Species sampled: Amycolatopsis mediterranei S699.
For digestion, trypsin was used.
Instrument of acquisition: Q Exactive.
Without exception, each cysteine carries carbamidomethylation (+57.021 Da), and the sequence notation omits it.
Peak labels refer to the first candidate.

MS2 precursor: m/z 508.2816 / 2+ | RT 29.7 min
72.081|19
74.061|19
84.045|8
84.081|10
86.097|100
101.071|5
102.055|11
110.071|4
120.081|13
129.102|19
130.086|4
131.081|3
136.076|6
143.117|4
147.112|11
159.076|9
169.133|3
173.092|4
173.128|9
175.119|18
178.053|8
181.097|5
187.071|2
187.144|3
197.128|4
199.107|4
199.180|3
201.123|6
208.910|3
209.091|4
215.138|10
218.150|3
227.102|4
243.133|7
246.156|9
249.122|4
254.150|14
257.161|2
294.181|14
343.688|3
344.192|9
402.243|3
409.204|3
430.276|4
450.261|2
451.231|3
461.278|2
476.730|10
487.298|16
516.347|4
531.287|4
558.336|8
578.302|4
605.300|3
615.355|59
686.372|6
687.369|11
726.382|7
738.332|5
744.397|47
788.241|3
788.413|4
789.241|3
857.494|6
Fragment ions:
86.097 → imm L/I
615.355 → y7
744.397 → y8
72.081 → imm V
175.119 → y1
487.298 → y5
254.150 → b3-H2O
102.055 → imm E
215.138 → internal IE-CO
173.128 → internal SI-CO
159.076 → b2
558.336 → y6
84.045 → imm E-H2O
726.382 → y8-H2O
243.133 → internal IE
201.123 → internal SI
430.276 → y4
131.081 → a2
257.161 → y2-NH3
187.071 → internal EG
Candidates: {"ASIEGAGGVVR": 0.99}
Error: +2.8 ppm
Share of listed intensity explained: 58%
Bonds covered: 7 of 10
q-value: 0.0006
From protein: Amine oxidase domain-containing protein (RAM_38060, A0A9R0UCM7)
Protein positions: 207-217
Protein's organism: Amycolatopsis mediterranei
Measured neutral mass: 1014.549 Da